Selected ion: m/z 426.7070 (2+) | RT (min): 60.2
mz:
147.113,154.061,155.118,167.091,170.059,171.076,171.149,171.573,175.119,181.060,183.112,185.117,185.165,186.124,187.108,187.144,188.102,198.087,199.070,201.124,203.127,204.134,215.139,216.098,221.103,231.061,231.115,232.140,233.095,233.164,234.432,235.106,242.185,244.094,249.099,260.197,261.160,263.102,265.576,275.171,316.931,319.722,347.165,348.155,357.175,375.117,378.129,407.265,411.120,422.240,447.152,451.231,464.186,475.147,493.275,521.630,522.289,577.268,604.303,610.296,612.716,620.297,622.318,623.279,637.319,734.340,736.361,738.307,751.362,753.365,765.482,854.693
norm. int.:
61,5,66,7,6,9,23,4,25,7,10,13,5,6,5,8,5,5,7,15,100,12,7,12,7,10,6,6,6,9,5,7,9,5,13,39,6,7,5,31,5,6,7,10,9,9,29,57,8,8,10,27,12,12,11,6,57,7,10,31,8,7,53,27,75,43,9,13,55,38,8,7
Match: NTDDFLK
Assignment confidence: 0.95
Elemental formula: C37H57N9O14 | Precursor mass error: -3.6 ppm | Explained intensity: 29% | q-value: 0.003 | Protein: Uncharacterized protein (B9G79_09905, A0A1Z3N8R1) | Protein's organism: Bdellovibrio bacteriovorus
Fragment matches:
mz,ion
147.113,y1
188.102,a2
198.087,b2-H2O
199.070,b2-NH3
216.098,b2
242.185,y2-H2O
260.197,y2
378.129,int. DDF
407.265,y3
522.289,y4
620.297,y5-NH3
637.319,y5
Probably mixed in: VMEAFAGK, charge 2, m/z 426.72; its peaks: y2 204.134, b2 231.115, y3 275.171, y4 422.240, y5 493.275, y6 622.318, y7 753.365

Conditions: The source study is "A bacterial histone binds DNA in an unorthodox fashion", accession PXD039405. Recorded for this sample: organism: Bdellovibrio bacteriovorus; material: cells; extract: whole cell extract; method: Q Exactive, HCD, 120 min gradient. The enzyme used for digestion was trypsin. Fragmentation by HCD.